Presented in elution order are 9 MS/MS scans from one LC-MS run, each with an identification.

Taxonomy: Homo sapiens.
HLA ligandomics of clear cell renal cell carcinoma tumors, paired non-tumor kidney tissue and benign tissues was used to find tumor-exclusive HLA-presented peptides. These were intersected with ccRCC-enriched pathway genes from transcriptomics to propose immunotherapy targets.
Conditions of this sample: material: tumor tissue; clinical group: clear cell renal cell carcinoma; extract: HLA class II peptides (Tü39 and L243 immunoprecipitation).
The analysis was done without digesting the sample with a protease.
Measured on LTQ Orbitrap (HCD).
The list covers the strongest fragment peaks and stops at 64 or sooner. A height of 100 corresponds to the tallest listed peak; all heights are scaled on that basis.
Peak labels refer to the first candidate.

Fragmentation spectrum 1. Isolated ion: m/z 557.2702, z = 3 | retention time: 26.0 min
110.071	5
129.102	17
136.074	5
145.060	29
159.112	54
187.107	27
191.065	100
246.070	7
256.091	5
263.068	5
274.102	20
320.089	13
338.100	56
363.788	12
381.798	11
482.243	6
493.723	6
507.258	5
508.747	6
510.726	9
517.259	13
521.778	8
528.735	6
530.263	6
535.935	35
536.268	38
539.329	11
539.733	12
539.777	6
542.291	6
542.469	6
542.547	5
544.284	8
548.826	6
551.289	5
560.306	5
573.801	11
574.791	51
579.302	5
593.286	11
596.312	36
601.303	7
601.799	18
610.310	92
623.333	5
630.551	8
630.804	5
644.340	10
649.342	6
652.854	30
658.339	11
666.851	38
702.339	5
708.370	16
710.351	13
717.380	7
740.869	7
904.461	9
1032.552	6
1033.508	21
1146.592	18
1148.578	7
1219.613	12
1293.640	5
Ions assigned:
y2	191.07
y3	338.10
b2	187.11
b11	1148.58
b11++	574.79
b12	1219.61
b12++	610.31
b13++	666.85
y3-CH4SO	274.10
y3-H2O	320.09
b12-H2O++	601.30
b12-NH3++	601.80
b13-NH3++	658.34
a2	159.11
parent-CH4SO+++	535.94
internal M(ox)D	263.07
Y immonium	136.07
parent-CH4SO+++ iso1	536.27
Matches:
  SVNKYRGTAGNALM(ox)DG - very likely
Elemental formula: C68H112N22O25S; Mass error: -0.1 ppm; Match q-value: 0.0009; Precursor neutral mass: 1668.789 Da

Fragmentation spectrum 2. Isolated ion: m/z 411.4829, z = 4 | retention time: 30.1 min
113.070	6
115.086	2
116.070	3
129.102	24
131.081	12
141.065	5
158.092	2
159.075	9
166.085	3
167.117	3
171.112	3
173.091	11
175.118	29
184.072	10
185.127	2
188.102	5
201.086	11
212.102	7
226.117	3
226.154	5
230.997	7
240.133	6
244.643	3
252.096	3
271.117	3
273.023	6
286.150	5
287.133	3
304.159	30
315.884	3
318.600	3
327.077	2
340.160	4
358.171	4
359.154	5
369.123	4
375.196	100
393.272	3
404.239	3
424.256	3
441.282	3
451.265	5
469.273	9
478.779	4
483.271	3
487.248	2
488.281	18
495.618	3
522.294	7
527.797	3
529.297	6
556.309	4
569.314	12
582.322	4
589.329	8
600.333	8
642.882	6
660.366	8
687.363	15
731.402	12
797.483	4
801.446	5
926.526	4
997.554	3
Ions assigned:
y1	175.12
y2	304.16
y3	375.20
y3++	188.10
y4	488.28
y4++	244.64
y5	589.33
y6	660.37
y7	731.40
y9++	478.78
y10++	522.29
y12++	642.88
y14+++	495.62
y15+++	529.30
b2	159.08
b4	359.15
b5	487.25
b6	600.33
b7	687.36
b11++	527.80
y1-NH3	158.09
y2-H2O	286.15
y2-NH3	287.13
y3-NH3	358.17
b2-H2O	141.07
b3-H2O	212.10
b6-H2O	582.32
b10-H2O++	483.27
b12-H2O++	569.31
a2	131.08
internal TA	173.09
internal LA	185.13
internal AE	201.09
internal PK	226.15
internal PKAAT	469.27
Matches:
  GTAEKLSPKAATLAER - near certain
Elemental formula: C70H123N21O24; Mass error: -1.5 ppm; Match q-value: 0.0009; Precursor neutral mass: 1641.902 Da

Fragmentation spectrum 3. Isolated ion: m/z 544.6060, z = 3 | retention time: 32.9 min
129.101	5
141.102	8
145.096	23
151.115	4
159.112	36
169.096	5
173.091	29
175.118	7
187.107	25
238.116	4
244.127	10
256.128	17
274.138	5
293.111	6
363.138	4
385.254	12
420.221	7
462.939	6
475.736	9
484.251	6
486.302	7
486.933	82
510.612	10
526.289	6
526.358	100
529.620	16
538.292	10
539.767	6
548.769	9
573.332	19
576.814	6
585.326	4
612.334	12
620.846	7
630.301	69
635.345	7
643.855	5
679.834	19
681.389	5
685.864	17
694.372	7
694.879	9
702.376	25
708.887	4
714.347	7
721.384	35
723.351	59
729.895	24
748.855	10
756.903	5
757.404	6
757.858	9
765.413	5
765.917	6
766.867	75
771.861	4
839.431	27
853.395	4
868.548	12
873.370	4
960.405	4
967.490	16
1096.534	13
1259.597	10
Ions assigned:
y1	175.12
y3	385.25
y4	486.30
y5	573.33
y6	702.38
y7	839.43
y7++	420.22
y8	967.49
y8++	484.25
y9	1096.53
y9++	548.77
y10	1259.60
y10++	630.30
y11++	679.83
y12++	723.35
y13++	766.87
b2	187.11
b3	274.14
y8-NH3++	475.74
y9-H2O++	539.77
y12-H2O++	714.35
y13-H2O++	757.86
b2-H2O	169.10
b3-H2O	256.13
a2	159.11
internal YE	293.11
Matches:
  VSSVYEQHESTPLR - near certain
Elemental formula: C70H110N20O25; Mass error: +0.7 ppm; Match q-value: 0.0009; Precursor neutral mass: 1630.796 Da

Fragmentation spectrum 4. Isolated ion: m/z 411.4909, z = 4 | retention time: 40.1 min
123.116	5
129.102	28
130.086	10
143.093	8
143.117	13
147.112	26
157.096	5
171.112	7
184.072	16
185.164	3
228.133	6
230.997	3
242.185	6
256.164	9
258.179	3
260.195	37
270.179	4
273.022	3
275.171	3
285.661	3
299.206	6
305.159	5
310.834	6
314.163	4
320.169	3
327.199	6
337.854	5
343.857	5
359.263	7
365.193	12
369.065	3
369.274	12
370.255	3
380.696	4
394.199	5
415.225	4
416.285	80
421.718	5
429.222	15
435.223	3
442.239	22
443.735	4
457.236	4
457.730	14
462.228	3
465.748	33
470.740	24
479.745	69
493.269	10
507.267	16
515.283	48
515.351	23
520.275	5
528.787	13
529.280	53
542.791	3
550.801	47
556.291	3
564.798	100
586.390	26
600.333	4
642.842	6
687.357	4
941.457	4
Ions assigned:
y1	147.11
y2	260.20
y3	359.26
y4	416.29
y5	515.35
y5++	258.18
y6	586.39
b2	171.11
b4	442.24
b6++	365.19
b7++	429.22
b8++	479.75
b8+++	320.17
b9++	529.28
b10++	564.80
b12++	642.84
y1-H2O	129.10
y1-NH3	130.09
y2-H2O	242.19
b8-NH3	941.46
b8-H2O++	470.74
b9-H2O++	520.28
a2	143.12
internal VG	157.10
internal AVG	228.13
internal VGV	256.16
internal VAV	270.18
internal VAVG	327.20
Matches:
  AVRDMRQTVAVGVIK - near certain
Elemental formula: C70H127N23O20S; Mass error: -0.2 ppm; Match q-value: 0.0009; Precursor neutral mass: 1641.934 Da

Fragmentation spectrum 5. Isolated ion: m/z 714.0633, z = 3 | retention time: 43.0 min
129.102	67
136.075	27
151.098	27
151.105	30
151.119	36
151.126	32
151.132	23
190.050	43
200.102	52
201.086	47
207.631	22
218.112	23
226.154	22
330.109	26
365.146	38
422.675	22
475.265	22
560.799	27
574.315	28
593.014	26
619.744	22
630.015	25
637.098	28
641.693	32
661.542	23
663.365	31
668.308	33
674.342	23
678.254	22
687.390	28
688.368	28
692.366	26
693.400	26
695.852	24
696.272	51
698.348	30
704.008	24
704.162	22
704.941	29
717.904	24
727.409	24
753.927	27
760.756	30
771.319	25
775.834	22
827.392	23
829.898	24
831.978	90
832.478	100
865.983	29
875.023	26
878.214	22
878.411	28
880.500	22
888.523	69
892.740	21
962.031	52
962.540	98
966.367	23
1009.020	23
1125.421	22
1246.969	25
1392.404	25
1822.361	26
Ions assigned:
y2	218.11
y3	365.15
y6	688.37
b2	226.15
b15++	831.98
b16++	888.52
b17++	962.03
y2-H2O	200.10
y2-NH3	201.09
b13-H2O++	717.90
b15++ iso1	832.48
b17++ iso1	962.54
Matches:
  KPPKPVSKMRMATPLLM(ox)QA - very likely
Elemental formula: C94H166N26O24S3; Mass error: -2.3 ppm; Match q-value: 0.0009; Precursor neutral mass: 2139.168 Da

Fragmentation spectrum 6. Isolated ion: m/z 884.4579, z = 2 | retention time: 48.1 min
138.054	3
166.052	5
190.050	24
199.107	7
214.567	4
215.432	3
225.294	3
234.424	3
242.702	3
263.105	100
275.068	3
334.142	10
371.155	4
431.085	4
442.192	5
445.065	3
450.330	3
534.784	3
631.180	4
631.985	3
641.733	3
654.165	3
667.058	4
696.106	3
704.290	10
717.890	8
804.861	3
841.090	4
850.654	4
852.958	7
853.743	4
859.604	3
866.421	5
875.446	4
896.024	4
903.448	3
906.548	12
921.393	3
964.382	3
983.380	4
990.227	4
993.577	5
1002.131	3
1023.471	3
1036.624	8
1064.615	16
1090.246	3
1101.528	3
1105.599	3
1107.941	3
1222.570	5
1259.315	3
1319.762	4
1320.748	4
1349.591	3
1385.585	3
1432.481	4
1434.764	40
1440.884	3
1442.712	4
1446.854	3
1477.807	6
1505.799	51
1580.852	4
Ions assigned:
y1	166.05
y2	263.11
y3	334.14
y7	704.29
b9	906.55
b10	993.58
b11	1064.62
b15	1434.76
b15++	717.89
b16	1505.80
y2-CH4SO	199.11
a11	1036.62
a16	1477.81
parent-H2O++	875.45
internal PSAD	371.16
internal PSADA	442.19
Matches:
  (pyro)-QGGAKRVIISAPSADAPM(ox) - very likely
Elemental formula: C75H126N22O25S; Mass error: +1.5 ppm; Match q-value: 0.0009; Precursor neutral mass: 1766.901 Da

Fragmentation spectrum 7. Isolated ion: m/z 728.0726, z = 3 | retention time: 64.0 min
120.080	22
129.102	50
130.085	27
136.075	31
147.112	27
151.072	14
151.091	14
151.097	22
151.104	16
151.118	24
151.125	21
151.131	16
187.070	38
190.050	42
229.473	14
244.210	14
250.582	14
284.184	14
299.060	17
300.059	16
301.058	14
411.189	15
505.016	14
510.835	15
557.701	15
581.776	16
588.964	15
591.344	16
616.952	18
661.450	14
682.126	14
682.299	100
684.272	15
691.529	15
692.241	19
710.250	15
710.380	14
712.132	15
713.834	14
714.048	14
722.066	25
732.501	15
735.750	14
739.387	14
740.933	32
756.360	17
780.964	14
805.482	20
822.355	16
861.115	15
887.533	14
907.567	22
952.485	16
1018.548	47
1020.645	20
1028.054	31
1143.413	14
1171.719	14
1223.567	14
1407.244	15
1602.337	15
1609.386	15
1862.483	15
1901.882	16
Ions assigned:
y1	147.11
y7	907.57
y8	1020.65
y8++	510.84
y12++	740.93
b4	411.19
b10++	581.78
b17++	1018.55
y1-H2O	129.10
y1-NH3	130.09
parent-H2O+++	722.07
F immonium	120.08
Y immonium	136.08
Matches:
  (pyro)-QLGEYKFQNALLVRYTKK - very likely
Elemental formula: C102H160N26O27; Mass error: +0.6 ppm; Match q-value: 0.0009; Precursor neutral mass: 2181.196 Da

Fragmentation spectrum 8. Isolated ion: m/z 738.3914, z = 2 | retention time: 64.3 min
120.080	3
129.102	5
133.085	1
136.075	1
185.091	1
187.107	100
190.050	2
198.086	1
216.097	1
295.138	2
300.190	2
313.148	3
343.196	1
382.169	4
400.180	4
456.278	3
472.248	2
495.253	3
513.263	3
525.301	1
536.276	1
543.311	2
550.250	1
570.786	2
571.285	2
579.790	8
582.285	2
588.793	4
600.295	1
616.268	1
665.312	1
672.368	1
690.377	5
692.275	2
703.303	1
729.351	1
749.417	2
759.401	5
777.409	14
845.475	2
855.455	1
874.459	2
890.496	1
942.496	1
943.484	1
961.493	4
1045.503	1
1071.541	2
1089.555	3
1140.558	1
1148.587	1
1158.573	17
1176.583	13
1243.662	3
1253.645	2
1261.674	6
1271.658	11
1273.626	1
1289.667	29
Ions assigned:
y2	187.11
y3	300.19
b3	343.20
b4	456.28
b5	543.31
b6	690.38
b7	777.41
b8	874.46
b9	961.49
b10	1089.56
b11	1176.58
b11++	588.79
b12	1289.67
b5-H2O	525.30
b6-H2O	672.37
b7-H2O	759.40
b9-H2O	943.48
b9-H2O++	472.25
b10-H2O	1071.54
b10-H2O++	536.28
b11-H2O	1158.57
b11-H2O++	579.79
b12-H2O	1271.66
a7	749.42
a11	1148.59
a12	1261.67
internal SP	185.09
internal SQ-H2O	198.09
internal SQ	216.10
internal PSQ-H2O	295.14
internal PSQ	313.15
internal SPSQ	400.18
internal PSQSL	513.26
F immonium	120.08
Matches:
  KVDLSFSPSQSLPA - near certain
Elemental formula: C66H106N16O22; Mass error: +1.0 ppm; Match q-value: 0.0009; Precursor neutral mass: 1474.768 Da

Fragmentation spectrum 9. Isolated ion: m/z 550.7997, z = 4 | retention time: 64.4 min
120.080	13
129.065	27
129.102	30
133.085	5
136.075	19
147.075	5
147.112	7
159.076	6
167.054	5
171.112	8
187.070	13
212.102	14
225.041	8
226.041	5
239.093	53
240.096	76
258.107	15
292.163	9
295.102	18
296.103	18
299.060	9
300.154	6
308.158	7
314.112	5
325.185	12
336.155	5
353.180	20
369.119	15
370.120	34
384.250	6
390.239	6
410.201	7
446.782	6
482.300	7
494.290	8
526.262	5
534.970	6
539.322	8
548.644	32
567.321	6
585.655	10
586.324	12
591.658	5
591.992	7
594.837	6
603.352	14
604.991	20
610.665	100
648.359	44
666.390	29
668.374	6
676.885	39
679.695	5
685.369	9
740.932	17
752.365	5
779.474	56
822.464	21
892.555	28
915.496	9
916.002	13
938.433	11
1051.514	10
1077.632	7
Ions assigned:
y1	147.11
y4	567.32
y5	666.39
y6	779.47
y6++	390.24
y7	892.56
y7++	446.78
y8++	482.30
y9	1077.63
y9++	539.32
y10++	603.35
y11++	676.89
y12++	740.93
y12+++	494.29
y13++	822.46
y13+++	548.64
y14+++	591.66
y15++	915.50
y15+++	610.67
y16+++	648.36
b2	258.11
y1-H2O	129.10
y5-NH3++	325.19
y10-NH3++	594.84
y11-NH3++	668.37
b2-H2O	240.10
b3-H2O	353.18
b4-H2O	410.20
internal GE-CO	159.08
internal LG	171.11
internal GE	187.07
internal YK	292.16
internal LGE	300.15
F immonium	120.08
Y immonium	136.08
y14+++ iso1	591.99
y15++ iso1	916.00
Matches:
  EQLGEYKFQNALLVRYTK - near certain
Elemental formula: C101H158N26O29; Mass error: +0.4 ppm; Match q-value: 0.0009; Precursor neutral mass: 2199.170 Da